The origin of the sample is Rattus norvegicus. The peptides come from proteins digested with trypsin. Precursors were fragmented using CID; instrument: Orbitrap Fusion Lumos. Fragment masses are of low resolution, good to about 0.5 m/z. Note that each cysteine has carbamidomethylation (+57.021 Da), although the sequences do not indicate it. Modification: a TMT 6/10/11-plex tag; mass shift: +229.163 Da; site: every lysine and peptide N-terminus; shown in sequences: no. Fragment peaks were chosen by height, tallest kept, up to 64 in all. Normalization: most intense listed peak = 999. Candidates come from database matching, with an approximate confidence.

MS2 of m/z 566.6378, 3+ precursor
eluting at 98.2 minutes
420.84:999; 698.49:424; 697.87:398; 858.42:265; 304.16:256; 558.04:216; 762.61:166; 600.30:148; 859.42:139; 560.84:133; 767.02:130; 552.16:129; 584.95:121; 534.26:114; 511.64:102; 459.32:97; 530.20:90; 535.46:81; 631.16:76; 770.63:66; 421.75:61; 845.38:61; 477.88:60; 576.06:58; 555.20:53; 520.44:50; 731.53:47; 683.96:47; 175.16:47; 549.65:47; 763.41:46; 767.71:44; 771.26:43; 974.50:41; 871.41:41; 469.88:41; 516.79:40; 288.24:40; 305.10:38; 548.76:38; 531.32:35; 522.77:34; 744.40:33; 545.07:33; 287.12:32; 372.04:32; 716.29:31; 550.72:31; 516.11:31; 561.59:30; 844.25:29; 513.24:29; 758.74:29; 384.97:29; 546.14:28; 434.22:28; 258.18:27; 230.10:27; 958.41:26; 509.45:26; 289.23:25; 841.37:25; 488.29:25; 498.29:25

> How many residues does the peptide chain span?
The peptide has 12 residues.

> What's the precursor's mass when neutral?
In daltons, 1696.892, from (m/z − 1.00728) × 3.

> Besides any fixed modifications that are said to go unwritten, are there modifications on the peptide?
No modifications to list.

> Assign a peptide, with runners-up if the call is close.
REPIDNLTPEER, secure

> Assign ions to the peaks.
420.84 b5++, 697.87 b10++, 858.42 y7, 304.16 y2, 762.61 b11++, 859.42 y7 iso1, 560.84 parent-H2O+++, 584.95 b8++, 534.26 b7++, 530.20 y4, 631.16 y5, 477.88 b6++, 175.16 y1, 531.32 y4 iso1, 744.40 y6, 513.24 y4-NH3, 498.29 b2-NH3

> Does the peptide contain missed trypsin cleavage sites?
1 missed: after R1.